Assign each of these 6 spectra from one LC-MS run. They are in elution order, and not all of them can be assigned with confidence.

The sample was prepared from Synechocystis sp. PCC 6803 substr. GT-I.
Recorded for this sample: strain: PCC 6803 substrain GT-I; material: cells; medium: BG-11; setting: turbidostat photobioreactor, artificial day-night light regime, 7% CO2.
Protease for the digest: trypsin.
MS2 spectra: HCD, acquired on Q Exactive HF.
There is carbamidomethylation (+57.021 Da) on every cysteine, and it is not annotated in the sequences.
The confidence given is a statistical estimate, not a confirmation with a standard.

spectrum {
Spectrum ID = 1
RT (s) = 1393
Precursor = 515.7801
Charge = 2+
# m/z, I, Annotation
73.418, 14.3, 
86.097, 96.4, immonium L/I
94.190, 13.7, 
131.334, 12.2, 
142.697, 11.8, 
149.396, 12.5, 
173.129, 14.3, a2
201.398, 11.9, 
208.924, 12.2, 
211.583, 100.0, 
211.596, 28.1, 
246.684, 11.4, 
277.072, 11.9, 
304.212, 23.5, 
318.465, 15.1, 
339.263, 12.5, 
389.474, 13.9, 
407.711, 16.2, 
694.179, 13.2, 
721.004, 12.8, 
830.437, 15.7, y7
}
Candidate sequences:
* LSNNEINVK [about even, 60%]

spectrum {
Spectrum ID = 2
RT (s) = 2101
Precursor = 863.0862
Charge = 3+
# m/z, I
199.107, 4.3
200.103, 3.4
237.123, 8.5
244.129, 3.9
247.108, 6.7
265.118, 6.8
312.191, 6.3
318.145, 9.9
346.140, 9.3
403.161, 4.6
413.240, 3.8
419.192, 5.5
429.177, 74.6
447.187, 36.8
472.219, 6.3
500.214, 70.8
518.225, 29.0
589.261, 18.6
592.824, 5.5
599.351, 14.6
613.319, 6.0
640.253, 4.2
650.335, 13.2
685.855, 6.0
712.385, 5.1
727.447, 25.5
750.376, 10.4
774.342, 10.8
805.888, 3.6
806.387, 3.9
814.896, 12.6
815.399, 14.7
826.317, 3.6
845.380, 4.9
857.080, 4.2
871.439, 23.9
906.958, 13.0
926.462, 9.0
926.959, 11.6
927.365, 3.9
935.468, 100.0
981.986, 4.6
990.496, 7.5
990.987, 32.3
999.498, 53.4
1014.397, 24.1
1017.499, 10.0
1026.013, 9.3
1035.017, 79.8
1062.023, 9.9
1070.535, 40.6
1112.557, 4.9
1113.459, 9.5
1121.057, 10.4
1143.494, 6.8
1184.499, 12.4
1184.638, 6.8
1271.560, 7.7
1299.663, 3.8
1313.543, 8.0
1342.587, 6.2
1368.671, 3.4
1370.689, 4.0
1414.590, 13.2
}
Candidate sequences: none found

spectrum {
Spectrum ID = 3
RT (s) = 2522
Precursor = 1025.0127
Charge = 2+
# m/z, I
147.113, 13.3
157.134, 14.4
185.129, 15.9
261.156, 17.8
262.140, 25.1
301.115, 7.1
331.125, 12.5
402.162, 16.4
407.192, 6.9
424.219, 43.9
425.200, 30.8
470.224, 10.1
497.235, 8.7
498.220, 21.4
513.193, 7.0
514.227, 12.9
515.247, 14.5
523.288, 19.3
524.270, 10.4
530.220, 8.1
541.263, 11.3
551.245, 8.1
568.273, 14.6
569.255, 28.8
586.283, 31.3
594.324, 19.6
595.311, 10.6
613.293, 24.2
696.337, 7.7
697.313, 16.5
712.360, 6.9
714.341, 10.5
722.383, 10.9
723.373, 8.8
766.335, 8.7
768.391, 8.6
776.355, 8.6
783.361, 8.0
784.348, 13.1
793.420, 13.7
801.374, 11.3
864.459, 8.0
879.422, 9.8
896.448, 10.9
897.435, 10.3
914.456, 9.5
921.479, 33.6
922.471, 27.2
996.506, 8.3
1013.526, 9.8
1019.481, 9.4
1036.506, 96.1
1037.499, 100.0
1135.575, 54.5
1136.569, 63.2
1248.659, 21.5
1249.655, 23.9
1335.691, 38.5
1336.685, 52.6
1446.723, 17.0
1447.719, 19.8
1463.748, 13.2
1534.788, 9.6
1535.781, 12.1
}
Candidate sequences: not identified

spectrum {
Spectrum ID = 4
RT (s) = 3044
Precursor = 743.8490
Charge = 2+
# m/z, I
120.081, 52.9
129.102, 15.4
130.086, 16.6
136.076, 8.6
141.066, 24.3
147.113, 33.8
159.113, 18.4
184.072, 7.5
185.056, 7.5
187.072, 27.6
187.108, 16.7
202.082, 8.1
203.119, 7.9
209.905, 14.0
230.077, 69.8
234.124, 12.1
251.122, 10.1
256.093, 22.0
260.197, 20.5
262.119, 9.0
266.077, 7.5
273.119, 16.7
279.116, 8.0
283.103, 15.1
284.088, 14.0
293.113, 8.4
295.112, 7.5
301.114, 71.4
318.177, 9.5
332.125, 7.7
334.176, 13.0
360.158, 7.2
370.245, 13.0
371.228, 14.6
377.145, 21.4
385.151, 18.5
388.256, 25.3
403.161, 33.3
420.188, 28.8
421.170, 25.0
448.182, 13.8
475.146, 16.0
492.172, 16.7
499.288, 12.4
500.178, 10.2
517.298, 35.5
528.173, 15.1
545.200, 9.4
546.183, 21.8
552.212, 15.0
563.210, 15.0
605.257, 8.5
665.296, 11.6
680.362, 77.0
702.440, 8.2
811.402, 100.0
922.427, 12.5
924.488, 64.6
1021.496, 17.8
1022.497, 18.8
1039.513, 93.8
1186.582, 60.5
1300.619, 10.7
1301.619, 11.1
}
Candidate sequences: unknown

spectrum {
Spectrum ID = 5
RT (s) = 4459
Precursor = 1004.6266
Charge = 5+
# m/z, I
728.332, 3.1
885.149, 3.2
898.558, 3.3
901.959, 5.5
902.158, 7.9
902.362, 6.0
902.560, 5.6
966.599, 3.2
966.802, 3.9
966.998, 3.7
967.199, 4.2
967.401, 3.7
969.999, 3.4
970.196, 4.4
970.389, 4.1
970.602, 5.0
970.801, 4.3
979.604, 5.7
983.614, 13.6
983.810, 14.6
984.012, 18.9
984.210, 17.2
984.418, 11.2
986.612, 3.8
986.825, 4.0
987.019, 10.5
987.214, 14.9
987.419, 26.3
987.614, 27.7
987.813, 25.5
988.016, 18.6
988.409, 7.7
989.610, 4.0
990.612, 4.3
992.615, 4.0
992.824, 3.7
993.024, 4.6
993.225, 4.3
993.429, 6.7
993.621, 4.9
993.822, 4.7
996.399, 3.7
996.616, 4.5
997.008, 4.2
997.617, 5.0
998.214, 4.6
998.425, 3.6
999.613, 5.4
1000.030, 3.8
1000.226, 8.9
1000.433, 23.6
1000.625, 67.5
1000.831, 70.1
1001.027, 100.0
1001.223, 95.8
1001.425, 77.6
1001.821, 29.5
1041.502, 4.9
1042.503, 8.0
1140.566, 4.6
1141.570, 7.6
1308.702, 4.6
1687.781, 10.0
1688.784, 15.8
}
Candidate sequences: none found

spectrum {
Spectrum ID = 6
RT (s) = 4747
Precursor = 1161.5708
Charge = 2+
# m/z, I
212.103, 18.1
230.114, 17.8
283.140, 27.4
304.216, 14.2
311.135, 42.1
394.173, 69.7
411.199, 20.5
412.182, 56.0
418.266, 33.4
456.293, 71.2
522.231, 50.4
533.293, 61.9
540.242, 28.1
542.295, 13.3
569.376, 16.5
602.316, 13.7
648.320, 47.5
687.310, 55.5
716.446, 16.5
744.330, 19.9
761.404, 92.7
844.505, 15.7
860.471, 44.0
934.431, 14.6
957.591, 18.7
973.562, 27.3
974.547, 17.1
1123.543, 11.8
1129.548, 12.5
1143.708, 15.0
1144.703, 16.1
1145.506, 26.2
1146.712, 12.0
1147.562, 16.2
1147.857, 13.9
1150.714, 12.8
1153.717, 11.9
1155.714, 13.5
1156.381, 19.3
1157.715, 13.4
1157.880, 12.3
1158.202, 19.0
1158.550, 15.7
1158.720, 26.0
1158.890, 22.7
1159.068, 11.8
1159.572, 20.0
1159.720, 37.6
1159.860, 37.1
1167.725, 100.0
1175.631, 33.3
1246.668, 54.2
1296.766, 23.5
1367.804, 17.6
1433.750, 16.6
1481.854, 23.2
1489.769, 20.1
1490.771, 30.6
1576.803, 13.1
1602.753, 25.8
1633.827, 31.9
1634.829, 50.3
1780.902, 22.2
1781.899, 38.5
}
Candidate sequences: unidentified
A peptide near this m/z would explain some peaks: GVTVNAVAPGFIATDMTENLNAEPILQFIPLAR (3+, m/z 1161.62): y4 456.293, b6 542.295, y5 569.376, y6 716.446, y7 844.505, y8 957.591, y10 1167.725, y11 1296.766, y12 1367.804, y13 1481.854